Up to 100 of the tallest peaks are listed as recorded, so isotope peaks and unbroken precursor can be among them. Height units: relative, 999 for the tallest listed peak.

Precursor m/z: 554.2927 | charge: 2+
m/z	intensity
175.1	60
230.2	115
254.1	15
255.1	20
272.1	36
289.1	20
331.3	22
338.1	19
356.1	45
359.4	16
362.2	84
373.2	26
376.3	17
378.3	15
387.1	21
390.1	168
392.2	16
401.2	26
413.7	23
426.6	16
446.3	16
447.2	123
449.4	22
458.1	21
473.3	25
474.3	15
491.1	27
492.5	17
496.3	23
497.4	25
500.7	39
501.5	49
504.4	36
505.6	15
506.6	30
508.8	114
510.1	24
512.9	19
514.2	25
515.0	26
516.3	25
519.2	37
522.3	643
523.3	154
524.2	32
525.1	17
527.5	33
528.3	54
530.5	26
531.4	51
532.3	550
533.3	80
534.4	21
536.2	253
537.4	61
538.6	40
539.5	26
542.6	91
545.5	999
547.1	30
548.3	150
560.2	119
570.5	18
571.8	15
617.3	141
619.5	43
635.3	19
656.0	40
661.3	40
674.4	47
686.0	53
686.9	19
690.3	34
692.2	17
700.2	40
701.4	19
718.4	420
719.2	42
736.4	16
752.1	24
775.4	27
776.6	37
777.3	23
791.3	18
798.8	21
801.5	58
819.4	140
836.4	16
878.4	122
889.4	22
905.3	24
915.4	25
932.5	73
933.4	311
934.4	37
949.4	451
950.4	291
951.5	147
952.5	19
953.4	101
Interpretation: (tmt)-C(cam)GLGTTNR (0.99)
Monoisotopic mass: 1106.5705 Da; Matched intensity: 45%; Cleavages seen: 6 of 7; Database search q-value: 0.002; Measured neutral mass: 1106.571 Da
Ion assignments: prec-18^2 at 545.5, a3 at 532.3, y7 at 718.4, b7 at 933.4, y3 or b1 at 390.1, y5 at 548.3, b4 at 617.3, b6 at 819.4, b2 at 447.2, b3 at 560.2, a1 at 362.2, y1 at 175.1, b6-18 at 801.5, y7+i at 719.2, y6 at 661.3, b7+i at 934.4, y2-17 at 272.1, a5 at 690.3, y3-17 at 373.2, b7-18 at 915.4, y4-18 at 473.3, y2 at 289.1

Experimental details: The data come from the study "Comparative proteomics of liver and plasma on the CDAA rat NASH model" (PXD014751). Taxonomy: Rattus norvegicus. Protease used: trypsin. MS instrument: Orbitrap Fusion Lumos | fragmentation: CID. Expect fragment mass errors of up to 0.5 m/z.